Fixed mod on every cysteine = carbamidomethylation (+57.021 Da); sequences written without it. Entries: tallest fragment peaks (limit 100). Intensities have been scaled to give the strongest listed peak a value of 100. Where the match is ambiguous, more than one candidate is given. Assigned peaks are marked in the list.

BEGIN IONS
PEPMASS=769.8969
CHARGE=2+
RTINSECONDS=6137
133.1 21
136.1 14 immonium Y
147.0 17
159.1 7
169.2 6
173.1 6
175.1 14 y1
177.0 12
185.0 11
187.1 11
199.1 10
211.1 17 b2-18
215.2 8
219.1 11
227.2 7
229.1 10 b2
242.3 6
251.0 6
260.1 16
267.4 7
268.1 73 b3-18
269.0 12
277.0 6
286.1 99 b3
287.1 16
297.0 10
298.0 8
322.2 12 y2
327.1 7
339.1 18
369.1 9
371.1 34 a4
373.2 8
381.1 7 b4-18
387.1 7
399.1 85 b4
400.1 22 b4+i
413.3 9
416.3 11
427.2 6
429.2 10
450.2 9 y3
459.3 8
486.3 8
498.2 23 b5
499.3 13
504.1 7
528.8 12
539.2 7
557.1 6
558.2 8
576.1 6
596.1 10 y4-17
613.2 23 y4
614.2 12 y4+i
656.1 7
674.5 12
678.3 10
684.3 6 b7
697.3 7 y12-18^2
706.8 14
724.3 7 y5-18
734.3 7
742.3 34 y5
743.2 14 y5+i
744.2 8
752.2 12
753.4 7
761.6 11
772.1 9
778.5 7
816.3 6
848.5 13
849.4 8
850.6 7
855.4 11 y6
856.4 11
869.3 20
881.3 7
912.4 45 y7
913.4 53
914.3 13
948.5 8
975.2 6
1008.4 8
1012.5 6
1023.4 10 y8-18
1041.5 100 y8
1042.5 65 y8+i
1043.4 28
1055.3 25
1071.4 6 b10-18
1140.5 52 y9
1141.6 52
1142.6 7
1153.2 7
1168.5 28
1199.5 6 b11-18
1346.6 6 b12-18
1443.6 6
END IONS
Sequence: (fo)-VTGLVEGLEYQFR
P(correct): 90%
Also possible: none in contention
PTMs: formylation on the N-terminus | Precursor mass error: +1.0 ppm | From protein: Titin (TTN, Q8WZ42) | Protein positions: 29829-29841 | Protein's organism: Homo sapiens | Neutral mass: 1537.779 Da | Order not fixed by the main ion series: V1-T2

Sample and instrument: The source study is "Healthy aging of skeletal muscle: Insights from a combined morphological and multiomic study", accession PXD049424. Species: Homo sapiens. Sample conditions: material: skeletal muscle biopsy; clinical group: healthy (no neuromuscular disorder); extract: whole tissue protein lysate, tryptic digest. The digest was prepared with trypsin. Spectra were recorded on Orbitrap Fusion Lumos using HCD fragmentation. Low-resolution MS/MS; allow 0.5 m/z on fragment masses.